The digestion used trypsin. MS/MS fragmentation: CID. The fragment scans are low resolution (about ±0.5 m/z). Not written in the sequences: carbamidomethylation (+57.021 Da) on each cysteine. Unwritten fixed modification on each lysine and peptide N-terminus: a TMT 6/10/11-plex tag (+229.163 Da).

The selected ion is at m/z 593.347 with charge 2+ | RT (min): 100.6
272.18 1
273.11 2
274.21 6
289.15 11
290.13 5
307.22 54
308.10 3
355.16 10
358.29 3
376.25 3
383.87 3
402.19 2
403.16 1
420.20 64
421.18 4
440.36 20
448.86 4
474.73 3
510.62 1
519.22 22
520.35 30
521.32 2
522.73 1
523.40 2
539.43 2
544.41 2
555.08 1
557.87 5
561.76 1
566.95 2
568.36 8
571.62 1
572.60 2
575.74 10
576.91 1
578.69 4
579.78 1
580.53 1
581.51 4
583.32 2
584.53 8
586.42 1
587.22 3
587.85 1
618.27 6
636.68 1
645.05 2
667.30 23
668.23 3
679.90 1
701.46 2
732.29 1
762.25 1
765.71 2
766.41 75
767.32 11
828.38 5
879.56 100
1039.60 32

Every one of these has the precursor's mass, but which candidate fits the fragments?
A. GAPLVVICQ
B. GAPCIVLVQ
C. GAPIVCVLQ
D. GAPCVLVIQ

GAPLVVICQ (A). The counts of b and y ions that match are 11 for A, 4 for B, 7 for C and 4 for D.

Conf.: confident
Peak labels:
289.15	y2-H2O
307.22	y2
358.29	b2
420.20	y3
421.18	y3+i
519.22	y4
568.36	b4
584.53	precursor-H2O²⁺
618.27	y5
667.30	b5
668.23	b5+i
766.41	b6
767.32	b6+i
828.38	y7
879.56	b7
1039.60	b8